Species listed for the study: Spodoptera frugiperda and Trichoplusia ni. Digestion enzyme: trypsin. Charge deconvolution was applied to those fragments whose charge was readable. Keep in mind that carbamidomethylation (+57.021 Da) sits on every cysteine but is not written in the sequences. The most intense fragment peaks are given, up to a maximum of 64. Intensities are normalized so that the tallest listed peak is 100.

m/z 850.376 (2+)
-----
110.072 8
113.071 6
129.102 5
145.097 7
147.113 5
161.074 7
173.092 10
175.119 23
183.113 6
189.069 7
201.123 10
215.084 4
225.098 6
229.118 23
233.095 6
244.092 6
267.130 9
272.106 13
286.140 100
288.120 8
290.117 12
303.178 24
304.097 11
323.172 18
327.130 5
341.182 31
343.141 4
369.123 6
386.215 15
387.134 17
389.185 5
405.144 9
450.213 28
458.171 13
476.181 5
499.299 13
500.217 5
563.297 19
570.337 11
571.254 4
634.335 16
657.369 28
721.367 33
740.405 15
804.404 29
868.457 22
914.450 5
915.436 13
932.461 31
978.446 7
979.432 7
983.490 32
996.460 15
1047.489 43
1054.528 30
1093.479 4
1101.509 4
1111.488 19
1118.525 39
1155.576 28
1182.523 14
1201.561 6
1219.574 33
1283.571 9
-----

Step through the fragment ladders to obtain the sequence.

Taking the precursor at m/z 850.376 with its charge of 2+, we get a neutral mass of 1698.737 Da.

y series from the C-terminal end, starting value H2O + H+ (19.018):
y1 175.119: +156.101 = R
y2 303.178: +128.059 = Q
y3 450.213: +147.035 = M(+15.99)
y4 563.297: +113.084 = L/I
y5 634.335: +71.038 = A
y6 721.367: +87.032 = S
y8 996.460: +275.093 = possibly M(+15.99) + Q (order not shown)
y9 1111.488: +115.028 = D
y10 1182.523: +71.035 = A
y11 1283.571: +101.048 = T
Whole peptide (MH+) minus the last y ion: 416.17 = an unresolved gap

With a proton (1.007) as the starting point, the b ladder from the N-terminus reads:
b2 229.118: +228.111 = possibly D + L/I, or E + V, or M + P (order not shown)
b3 286.140: +57.022 = G

Between the cleavages of b 286.140 and y 1283.571, by the precursor mass: 131.04 = M

That gives <228.111>GMTAD<275.093>SALM(+15.99)QR; these steps do not settle the rest. L stands for leucine or isoleucine, which have the same mass.

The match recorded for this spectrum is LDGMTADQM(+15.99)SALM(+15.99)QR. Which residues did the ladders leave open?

228.111 = LD (calculated 228.111)
275.093 = QM(+15.99) (calculated 275.094)
Peptide mass: 1698.738 Da (calculated).

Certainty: 0.99
Assigned peaks:
  175.119 y1+
  201.123 a2+
  229.118 b2+
  272.106 internal GMT-H2O
  286.140 b3+
  288.120 internal TAD
  290.117 internal GMT
  303.178 y2+
  304.097 internal DGM
  386.215 y3-CH4SO+
  389.185 internal LM(+15.99)Q
  405.144 internal DGMT
  450.213 y3+
  499.299 y4-CH4SO+
  500.217 b5-H2O+
  563.297 y4+
  570.337 y5-CH4SO+
  571.254 b6-H2O+
  634.335 y5+
  657.369 y6-CH4SO+
  721.367 y6+
  804.404 y7-CH4SO+
  932.461 y8-CH4SO+
  978.446 y8-H2O+
  979.432 y8-NH3+
  996.460 y8+
  1047.489 y9-CH4SO+
  1093.479 y9-H2O+
  1111.488 y9+
  1118.525 y10-CH4SO+
  1182.523 y10+
  1219.574 y11-CH4SO+
  1283.571 y11+